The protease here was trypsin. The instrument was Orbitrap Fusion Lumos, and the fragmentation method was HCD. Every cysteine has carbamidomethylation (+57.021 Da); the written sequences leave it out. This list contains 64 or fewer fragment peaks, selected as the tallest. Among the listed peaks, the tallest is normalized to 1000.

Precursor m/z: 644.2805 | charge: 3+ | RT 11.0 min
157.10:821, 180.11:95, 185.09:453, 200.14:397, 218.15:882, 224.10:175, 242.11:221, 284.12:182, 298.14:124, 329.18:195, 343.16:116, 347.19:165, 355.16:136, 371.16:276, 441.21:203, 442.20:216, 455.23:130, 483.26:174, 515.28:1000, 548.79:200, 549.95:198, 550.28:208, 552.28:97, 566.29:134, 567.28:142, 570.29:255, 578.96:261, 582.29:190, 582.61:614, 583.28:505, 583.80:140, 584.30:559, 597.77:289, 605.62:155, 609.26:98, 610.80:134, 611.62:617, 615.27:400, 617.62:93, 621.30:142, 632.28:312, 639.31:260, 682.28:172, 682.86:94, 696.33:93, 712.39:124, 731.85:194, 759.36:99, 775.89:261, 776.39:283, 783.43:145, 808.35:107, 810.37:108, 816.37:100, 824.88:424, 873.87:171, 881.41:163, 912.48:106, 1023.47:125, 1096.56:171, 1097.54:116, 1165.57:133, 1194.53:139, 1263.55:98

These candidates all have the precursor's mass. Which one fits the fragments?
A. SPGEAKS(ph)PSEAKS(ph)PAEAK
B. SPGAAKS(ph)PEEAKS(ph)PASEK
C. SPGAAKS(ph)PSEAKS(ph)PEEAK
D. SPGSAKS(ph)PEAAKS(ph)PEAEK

A (SPGEAKS(ph)PSEAKS(ph)PAEAK). Matched b and y ions per candidate: 14 for A, 3 for B, 5 for C and 4 for D.

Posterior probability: 0.99
Explained peaks: y2 at 218.15, y3 at 347.19, y5 at 515.28, y6 at 682.28, y7 at 810.37, y8 at 881.41, y8^2 at 441.21, y11^2 at 597.77, y16^2 at 873.87, y17^3 at 615.27, b2 at 185.09, b3 at 242.11, b4 at 371.16, b5 at 442.20, b6 at 570.29, y2-H2O at 200.14, y3-H2O at 329.18, y6-H3PO4 at 584.30, y7-H3PO4 at 712.39, y8-H3PO4 at 783.43, y9-H3PO4 at 912.48, y11-H3PO4 at 1096.56, y11-H3PO4^2 at 548.79, y12-H3PO4 at 1263.55, y12-H3PO4^2 at 632.28, y13-H3PO4^2 at 696.33, y14-H3PO4^2 at 731.85, y16-H3PO4^2 at 824.88, b3-H2O at 224.10, b6-H2O at 552.28, b7-H3PO4 at 639.31, b11-H3PO4 at 1023.47, b16-H3PO4^2 at 808.35, a2 at 157.10, a4 at 343.16, parent-H3PO4^3 at 611.62, PGE internal at 284.12, PAE internal at 298.14, PGEA internal at 355.16, PGEAK internal at 483.26